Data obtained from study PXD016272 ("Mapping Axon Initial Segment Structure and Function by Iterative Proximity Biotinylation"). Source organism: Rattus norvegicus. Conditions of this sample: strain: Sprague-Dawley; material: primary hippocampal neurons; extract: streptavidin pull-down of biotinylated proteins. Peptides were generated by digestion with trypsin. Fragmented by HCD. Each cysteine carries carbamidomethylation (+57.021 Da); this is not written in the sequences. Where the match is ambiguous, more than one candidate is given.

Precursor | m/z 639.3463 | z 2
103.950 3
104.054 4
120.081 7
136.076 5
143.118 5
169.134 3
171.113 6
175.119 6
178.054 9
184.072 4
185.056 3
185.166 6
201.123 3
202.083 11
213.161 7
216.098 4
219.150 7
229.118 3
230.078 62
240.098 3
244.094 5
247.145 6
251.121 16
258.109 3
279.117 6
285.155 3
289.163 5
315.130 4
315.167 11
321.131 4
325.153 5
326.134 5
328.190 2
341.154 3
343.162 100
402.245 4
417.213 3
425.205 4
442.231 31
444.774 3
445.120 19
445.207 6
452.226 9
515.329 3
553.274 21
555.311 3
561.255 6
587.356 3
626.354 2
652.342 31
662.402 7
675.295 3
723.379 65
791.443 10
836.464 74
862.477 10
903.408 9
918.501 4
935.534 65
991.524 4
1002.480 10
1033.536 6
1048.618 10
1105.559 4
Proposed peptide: AADALIAISNYR
Probability correct: 99%
Mods: none
Molecular formula: C56H92N16O18
Calculated monoisotopic mass: 1276.6776 Da
Share of listed intensity explained: 32%
Bond coverage: 6 of 11
Residues the ladder does not order: A1-D3, A4-L5, I8-S9, N10-Y11
Labelled peaks: 836.46 y7; 723.38 y6; 652.34 y5; 442.23 b5; 315.17 int(ISN); 452.23 y3; 175.12 y1; 136.08 Y immonium; 240.10 b3-H2O; 555.31 b6; 258.11 b3; 626.35 b7